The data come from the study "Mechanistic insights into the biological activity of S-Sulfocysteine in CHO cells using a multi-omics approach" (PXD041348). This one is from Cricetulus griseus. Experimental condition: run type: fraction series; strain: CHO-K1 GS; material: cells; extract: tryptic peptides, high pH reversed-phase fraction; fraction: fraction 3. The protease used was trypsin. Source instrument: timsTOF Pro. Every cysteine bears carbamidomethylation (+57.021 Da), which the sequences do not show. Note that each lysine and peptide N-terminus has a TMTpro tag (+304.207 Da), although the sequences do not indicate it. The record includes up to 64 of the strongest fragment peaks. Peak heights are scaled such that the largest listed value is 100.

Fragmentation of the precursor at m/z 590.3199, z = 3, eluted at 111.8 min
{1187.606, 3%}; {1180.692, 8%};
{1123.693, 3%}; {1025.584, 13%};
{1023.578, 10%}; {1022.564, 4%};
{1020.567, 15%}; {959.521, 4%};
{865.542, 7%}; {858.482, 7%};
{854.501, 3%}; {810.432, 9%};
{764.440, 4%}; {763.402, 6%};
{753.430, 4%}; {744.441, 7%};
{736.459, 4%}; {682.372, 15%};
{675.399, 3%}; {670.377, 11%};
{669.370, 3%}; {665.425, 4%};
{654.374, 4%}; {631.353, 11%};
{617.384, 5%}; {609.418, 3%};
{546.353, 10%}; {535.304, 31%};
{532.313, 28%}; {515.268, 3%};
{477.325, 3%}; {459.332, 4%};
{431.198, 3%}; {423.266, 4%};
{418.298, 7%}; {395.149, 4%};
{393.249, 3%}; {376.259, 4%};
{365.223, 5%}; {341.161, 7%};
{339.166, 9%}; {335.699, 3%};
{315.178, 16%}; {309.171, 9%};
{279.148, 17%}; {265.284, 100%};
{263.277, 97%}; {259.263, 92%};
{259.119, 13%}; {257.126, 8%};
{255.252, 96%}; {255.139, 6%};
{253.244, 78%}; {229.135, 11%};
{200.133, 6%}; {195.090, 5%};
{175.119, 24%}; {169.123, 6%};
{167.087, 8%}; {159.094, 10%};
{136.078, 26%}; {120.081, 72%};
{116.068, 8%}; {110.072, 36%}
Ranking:
1) TEFQTNLVPYPR: likely, 80%
Neutral mass: 1767.938 Da
Fragment assignments:
- Imm-F, 120.081
- b2, 535.304
- Imm-Y, 136.078
- y1, 175.119
- b3, 682.372
- y5, 631.353
- b4, 810.432
- y6, 744.441
- y7, 858.482
- y8, 959.521
- a3, 654.374